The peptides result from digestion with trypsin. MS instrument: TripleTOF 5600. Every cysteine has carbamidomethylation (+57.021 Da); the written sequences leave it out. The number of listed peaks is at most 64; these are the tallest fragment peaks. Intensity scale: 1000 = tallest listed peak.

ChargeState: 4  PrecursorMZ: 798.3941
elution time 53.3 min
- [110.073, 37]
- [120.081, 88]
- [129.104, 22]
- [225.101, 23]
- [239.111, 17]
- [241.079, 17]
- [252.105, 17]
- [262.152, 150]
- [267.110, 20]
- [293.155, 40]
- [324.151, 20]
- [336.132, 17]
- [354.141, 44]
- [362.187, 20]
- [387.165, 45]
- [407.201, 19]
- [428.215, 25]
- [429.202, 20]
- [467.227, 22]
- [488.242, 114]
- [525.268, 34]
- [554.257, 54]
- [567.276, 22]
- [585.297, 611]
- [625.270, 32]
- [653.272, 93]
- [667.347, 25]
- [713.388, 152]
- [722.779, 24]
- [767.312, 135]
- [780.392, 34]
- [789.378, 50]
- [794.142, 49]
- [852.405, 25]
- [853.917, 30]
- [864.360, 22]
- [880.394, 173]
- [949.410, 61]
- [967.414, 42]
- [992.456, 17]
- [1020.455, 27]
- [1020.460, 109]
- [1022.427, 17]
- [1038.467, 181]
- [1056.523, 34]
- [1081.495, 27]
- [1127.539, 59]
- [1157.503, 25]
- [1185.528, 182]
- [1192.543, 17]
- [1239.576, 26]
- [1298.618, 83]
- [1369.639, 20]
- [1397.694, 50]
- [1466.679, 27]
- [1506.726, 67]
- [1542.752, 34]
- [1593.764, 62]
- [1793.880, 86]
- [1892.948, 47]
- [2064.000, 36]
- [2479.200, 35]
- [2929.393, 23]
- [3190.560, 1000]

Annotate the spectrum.
ion	m/z
p	3190.560
y5	585.297
b10	1185.528
b9	1038.467
b7	880.394
y6	713.388
y2	262.152
b6	767.312
y4	488.242
b5	653.272
imm(F)	120.081
y16	1793.880
b11	1298.618
y13	1506.726
y14	1593.764
b8-H2O	949.410
y10	1127.539
b12	1397.694
p-NH3 4+	794.142
y17	1892.948
b3	387.165
SHE internal	354.141
b8	967.414
y5 2+	293.155
imm(H)	110.073
b18	2064.000
y9	1056.523
a5	625.270
y15 2+	853.917
b9-H2O	1020.455
b13-H2O	1466.679
b22 2+	1239.576
ELAN internal	428.215
b26	2929.393
LSHE internal	467.227
EH internal	267.110
SHE-H2O internal	336.132

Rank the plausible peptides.
[-17.0265]-QFQEHNLSAFLVSLSHELANNDKPPESR
Match confidence: 0.99
Not ruled out: n/a

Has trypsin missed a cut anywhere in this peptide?
The peptide contains none.

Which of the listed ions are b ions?
b3, b5, b6, b7, b8, b9, b10, b11, b12, b18, b22 and b26.